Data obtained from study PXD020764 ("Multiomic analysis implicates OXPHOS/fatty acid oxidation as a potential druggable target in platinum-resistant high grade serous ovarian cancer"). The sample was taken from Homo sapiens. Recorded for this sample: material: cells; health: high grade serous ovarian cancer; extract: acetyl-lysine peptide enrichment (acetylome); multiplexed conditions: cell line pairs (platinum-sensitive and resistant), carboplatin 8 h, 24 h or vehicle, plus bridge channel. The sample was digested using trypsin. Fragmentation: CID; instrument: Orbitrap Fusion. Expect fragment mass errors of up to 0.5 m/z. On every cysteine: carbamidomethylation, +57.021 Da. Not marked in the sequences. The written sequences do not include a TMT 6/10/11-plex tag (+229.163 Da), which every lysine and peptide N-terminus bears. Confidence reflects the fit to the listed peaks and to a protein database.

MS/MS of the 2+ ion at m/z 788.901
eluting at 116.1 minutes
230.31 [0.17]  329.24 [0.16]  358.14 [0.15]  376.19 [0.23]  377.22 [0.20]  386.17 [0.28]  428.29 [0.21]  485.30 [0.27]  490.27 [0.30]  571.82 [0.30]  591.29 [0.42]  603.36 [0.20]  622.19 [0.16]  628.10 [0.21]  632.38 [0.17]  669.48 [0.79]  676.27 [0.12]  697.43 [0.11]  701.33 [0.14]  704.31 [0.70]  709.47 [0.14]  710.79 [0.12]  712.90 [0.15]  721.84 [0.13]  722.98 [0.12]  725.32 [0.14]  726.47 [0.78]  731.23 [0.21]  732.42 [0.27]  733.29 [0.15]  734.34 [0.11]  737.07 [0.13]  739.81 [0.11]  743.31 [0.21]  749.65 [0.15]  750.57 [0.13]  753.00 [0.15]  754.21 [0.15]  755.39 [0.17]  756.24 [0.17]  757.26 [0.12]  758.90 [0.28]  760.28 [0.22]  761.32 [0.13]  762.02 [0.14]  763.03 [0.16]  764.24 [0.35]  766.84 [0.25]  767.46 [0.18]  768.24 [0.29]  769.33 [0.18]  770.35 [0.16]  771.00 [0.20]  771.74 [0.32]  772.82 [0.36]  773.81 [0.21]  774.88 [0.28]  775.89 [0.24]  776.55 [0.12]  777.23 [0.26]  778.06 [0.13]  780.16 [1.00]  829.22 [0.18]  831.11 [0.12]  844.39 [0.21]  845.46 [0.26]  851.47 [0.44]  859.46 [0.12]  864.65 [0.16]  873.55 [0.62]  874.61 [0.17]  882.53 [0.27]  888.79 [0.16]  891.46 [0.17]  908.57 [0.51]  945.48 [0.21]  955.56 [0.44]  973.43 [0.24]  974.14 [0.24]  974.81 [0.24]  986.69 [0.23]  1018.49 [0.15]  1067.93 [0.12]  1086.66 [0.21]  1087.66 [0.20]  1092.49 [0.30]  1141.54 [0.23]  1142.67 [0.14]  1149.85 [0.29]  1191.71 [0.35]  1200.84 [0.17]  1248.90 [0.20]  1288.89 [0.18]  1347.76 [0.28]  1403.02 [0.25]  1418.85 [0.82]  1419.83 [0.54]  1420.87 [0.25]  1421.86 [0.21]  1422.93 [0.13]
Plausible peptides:
#1 GVVFCYWFNR, probability 0.90
Mods: only the fixed ones; Theoretical neutral mass: 1575.7859 Da; Bond coverage: 5 of 9; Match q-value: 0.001; From protein: Gem-associated protein 5 (GEMIN5, Q8TEQ6); Location: 132-141; Observed mass: 1575.787 Da; Order not shown by the fragments: G1-V2, C5-Y6, F8-R10
Marked peaks: 386.17 -> b2; 485.30 -> b3; 622.19 -> y4; 632.38 -> b4; 780.16 -> precursor-H2O(2+); 945.48 -> y6; 955.56 -> b6; 1092.49 -> y7; 1141.54 -> b7; 1142.67 -> b7 iso1; 1191.71 -> y8